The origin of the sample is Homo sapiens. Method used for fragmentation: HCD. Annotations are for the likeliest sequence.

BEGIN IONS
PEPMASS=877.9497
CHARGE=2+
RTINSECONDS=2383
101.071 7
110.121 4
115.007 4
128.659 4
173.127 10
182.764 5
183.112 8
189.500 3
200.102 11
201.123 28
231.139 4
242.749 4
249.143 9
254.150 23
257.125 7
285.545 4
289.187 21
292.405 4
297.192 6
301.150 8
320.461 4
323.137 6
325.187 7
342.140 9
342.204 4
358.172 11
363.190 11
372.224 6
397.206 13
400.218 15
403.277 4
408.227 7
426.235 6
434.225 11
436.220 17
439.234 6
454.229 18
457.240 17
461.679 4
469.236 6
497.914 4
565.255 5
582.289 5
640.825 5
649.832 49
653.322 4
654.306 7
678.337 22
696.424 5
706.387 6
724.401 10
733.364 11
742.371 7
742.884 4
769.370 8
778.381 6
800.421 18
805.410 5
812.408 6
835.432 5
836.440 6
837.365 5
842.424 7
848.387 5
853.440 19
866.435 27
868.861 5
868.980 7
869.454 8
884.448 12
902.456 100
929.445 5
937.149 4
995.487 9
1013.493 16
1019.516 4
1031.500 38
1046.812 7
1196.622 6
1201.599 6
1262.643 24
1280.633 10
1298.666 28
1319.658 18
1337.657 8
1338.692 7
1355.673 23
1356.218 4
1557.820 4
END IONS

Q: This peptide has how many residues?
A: Residues: 18.

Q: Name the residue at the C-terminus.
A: It is threonine (T).

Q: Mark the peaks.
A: {"y3": 363.190, "y4": 434.225, "y8": 805.410, "y9": 902.456, "y10": 1031.500, "y12": 1201.599, "y13": 1298.666, "y13(2+)": 649.832, "y14": 1355.673, "y14(2+)": 678.337, "y15(2+)": 742.371, "b2": 201.123, "b4": 400.218, "b5": 457.240, "b8": 724.401, "b9": 853.440, "y9-H2O": 884.448, "y10-H2O": 1013.493, "y13-H2O": 1280.633, "y13-H2O(2+)": 640.825, "y14-H2O": 1337.657, "y15-H2O(2+)": 733.364, "y16-NH3(2+)": 769.370, "b2-H2O": 183.112, "b3-H2O": 254.150, "b5-H2O": 439.234, "b8-H2O": 706.387, "b9-H2O": 835.432, "b11-H2O": 1019.516, "a2": 173.127, "a4": 372.224, "int. AQ": 200.102, "int. AQG": 257.125, "int. TAQ": 301.150, "int. GPGL": 325.187, "int. TAQG": 358.172, "int. PGLE": 397.206, "int. PSGNI": 469.236, "imm Q": 101.071}

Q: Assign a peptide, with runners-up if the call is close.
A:
1) VTAQGPGLEPSGNIAN(deam)KT (0.98)

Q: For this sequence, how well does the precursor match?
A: With a calculated m/z of 877.9496, the error comes to +0.1 ppm.

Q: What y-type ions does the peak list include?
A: y3, y4, y8, y9, y10, y12, y13, y14 and y15.

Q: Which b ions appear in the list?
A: b2, b4, b5, b8 and b9.

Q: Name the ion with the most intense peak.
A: The signal at m/z 902.456 is annotated y9: the last 9 residues (PSGNIANKT), charge 1+.